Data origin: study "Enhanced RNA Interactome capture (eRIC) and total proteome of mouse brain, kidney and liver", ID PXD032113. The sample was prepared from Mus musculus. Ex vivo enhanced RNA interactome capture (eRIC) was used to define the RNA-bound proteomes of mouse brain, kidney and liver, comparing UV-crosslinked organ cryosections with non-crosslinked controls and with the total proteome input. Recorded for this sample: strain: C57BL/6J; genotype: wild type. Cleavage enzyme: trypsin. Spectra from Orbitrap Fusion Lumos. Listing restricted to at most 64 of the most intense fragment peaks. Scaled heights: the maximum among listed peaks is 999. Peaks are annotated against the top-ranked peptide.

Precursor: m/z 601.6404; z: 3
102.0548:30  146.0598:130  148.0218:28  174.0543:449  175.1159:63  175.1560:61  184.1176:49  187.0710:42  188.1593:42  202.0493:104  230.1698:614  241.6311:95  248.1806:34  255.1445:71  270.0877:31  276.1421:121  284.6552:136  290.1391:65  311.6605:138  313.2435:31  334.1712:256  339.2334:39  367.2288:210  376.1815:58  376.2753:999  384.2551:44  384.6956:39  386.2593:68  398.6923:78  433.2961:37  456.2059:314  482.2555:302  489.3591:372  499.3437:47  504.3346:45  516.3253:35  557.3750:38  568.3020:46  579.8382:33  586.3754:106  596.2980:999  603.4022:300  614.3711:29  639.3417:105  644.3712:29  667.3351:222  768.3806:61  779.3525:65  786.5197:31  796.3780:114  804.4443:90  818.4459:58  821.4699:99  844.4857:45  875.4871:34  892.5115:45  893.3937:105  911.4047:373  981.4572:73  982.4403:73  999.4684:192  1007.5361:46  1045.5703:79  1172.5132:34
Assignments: {"376.28": "y1", "489.36": "y2", "603.40": "y3", "821.47": "y4", "892.51": "y5", "1007.54": "y6", "367.23": "b1", "184.12": "b1++", "482.26": "b2", "241.63": "b2++", "596.30": "b3", "667.34": "b4", "334.17": "b4++", "796.38": "b5", "398.69": "b5++", "911.40": "b6", "456.21": "b6++", "982.44": "b7", "586.38": "y3-NH3", "804.44": "y4-NH3", "875.49": "y5-NH3", "290.14": "b3-NH3++", "779.35": "b5-NH3", "893.39": "b6-H2O", "339.23": "a1", "568.30": "a3", "639.34": "a4", "768.38": "a5", "187.07": "DA internal", "102.05": "imm E", "230.17": "cleaved tag"}
Potential peptides: {"[+229.1629]-HDNAEDAW[+31.9898]NLK[+229.1629]": "90%"}
Mods: a TMT 6/10/11-plex tag on the N-terminus, dioxidation on W8 and a TMT 6/10/11-plex tag on K11 | Molecular formula: C72[13C]8H121N19[15N]2O26 | Theoretical neutral mass: 1801.9001 Da | Explained intensity: 72% | Bonds covered: 10 of 10 | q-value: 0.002 | From protein: Leucine-rich PPR motif-containing protein, mitochondrial (Lrpprc, Q6PB66) | Residues: 723-733 | Protein's organism: Mus musculus | Precursor neutral mass: 1801.899 Da